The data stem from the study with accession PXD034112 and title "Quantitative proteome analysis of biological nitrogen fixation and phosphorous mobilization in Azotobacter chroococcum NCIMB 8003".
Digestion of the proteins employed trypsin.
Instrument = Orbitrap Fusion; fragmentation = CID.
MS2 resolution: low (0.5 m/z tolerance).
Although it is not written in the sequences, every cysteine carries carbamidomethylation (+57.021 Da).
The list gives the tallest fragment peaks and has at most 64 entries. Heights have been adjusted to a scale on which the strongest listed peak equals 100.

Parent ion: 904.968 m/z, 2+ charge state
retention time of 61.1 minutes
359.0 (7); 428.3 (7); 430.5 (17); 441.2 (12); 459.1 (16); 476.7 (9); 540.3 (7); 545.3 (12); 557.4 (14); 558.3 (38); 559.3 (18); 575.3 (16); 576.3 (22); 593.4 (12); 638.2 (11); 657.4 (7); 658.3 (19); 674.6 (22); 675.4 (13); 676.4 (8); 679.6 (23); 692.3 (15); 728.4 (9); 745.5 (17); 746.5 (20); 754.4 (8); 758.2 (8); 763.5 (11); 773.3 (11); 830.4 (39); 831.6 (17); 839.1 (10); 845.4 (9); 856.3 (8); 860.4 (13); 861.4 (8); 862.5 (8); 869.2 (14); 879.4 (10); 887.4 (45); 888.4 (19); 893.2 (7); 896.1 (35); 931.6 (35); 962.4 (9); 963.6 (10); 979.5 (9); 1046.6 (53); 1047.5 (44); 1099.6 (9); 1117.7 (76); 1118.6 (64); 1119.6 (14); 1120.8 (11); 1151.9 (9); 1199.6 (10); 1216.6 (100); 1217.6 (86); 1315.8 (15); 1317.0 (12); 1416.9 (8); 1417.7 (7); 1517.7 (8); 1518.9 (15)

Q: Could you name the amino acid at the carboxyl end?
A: Arginine, R.

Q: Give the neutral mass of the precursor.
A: Result 1807.921 Da; calc: (m/z − 1.00728) × 2.

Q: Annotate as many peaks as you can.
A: y3+ at 359.0; y4+ at 430.5; y5+ at 545.3; y6+ at 658.3; y7+ at 773.3; y8+ at 830.4; y9+ at 931.6; y10+ at 1046.6; y11+ at 1117.7; y12+ at 1216.6; y13+ at 1315.8; y14+ at 1416.9; y15+ at 1517.7; b5+ at 593.4; b6+ at 692.3; b7+ at 763.5; b9+ at 979.5; y11-H2O+ at 1099.6; y12-NH3+ at 1199.6; b5-H2O+ at 575.3; b5-NH3+ at 576.3; b6-H2O+ at 674.6; b7-H2O+ at 745.5; b7-NH3+ at 746.5; b8-H2O+ at 860.4; b9-NH3+ at 962.4; parent-H2O++ at 896.1; y8+ M+1 at 831.6; y10+ M+1 at 1047.5; y11+ M+1 at 1118.6; y12+ M+1 at 1217.6; y13+ M+1 at 1317.0

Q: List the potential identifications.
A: QYTTVVADTGDLDAIAR
Match confidence: 99%